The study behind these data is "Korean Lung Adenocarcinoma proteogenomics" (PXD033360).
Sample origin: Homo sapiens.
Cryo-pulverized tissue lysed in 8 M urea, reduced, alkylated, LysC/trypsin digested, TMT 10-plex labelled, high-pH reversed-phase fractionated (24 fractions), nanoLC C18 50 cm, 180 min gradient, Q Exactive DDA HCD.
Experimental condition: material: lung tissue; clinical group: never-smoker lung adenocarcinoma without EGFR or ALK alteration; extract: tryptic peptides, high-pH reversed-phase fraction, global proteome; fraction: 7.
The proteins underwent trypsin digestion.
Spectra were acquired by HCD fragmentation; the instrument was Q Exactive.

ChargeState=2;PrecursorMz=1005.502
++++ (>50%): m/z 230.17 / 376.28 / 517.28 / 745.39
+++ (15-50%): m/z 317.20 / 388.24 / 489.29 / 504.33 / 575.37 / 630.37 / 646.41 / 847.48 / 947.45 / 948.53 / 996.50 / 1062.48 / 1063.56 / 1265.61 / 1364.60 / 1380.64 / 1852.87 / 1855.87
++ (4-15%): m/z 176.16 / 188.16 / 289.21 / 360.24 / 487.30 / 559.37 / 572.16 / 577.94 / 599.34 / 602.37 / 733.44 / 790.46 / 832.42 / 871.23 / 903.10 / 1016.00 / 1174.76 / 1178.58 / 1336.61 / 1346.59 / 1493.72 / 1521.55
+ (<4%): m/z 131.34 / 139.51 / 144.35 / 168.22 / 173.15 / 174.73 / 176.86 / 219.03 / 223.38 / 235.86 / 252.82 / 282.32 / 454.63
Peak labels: {"230.17": "cleaved tag", "289.21": "a1", "317.20": "b1", "360.24": "a2", "376.28": "y1", "388.24": "b2", "487.30": "y2-NH3", "489.29": "a3", "504.33": "y2", "517.28": "b3", "575.37": "y3", "602.37": "a4", "630.37": "b4", "646.41": "y4", "733.44": "y5", "745.39": "b5", "790.46": "y6", "832.42": "b6", "847.48": "y7", "947.45": "b7", "948.53": "y8", "996.50": "p-H2O(2+)", "1062.48": "b8", "1063.56": "y9", "1178.58": "y10", "1265.61": "y11", "1336.61": "a12", "1346.59": "b12-H2O", "1364.60": "b12", "1380.64": "y12", "1493.72": "y13"}
Putative peptide: [TMT6plex]-SAEIDSDDTGGSAAQK[TMT6plex] (prob. 99%)
Mods: a TMT 6/10/11-plex tag on the N-terminus and a TMT 6/10/11-plex tag on K16; Chemical formula: C76[13C]8H138N20[15N]2O34; Explained intensity: 87%; Cleavages seen: 15 of 15; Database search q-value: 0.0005; Observed mass: 2008.989 Da; Residues the ladder does not order: none